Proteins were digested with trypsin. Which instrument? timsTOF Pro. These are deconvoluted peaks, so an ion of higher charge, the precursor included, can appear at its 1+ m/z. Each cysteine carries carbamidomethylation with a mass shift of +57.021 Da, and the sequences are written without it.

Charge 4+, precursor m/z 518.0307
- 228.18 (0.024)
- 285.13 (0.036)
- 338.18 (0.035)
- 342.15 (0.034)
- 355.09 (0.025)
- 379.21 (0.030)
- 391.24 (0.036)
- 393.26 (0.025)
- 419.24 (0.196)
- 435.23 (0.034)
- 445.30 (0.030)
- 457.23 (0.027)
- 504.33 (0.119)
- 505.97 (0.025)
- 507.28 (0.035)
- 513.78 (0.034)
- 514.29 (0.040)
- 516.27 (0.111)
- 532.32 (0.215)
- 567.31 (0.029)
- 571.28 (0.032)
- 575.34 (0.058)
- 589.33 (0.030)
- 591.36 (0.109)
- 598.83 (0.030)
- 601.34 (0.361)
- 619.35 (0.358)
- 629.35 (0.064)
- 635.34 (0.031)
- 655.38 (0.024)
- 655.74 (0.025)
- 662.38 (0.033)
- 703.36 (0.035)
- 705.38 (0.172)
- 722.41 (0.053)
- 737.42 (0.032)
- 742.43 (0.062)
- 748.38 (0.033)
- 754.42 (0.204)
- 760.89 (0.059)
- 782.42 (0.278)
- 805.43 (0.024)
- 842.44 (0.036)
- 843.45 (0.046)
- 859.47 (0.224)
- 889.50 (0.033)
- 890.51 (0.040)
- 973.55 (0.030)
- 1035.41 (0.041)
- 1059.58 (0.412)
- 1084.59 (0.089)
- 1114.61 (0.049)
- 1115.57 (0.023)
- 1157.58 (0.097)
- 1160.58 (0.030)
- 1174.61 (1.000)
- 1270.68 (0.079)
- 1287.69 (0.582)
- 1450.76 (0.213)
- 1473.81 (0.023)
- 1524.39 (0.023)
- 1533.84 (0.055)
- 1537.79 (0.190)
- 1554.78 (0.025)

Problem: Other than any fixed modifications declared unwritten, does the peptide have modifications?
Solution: No, there is none to report.

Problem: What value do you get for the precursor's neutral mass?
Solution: Using (m/z − 1.00728) × 4, the mass is 2068.094 Da.

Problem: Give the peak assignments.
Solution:
ion	m/z
HF internal	285.13
SIH internal	338.18
a3	391.24
b3	419.24
a4	504.33
b4	532.32
y4	575.34
a5	591.36
b5-H2O	601.34
b5	619.35
y10-H2O^2	635.34
y5-NH3	705.38
y5	722.41
a6	754.42
y12-NH3^2	760.89
b6	782.42
y6-NH3	842.44
y6	859.47
y8	1059.58
y9-NH3	1157.58
y9	1174.61
y10-NH3	1270.68
y10	1287.69
y11	1450.76
y12	1537.79

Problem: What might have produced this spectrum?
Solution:
* RVYISYLDSIHFFRPR (0.99)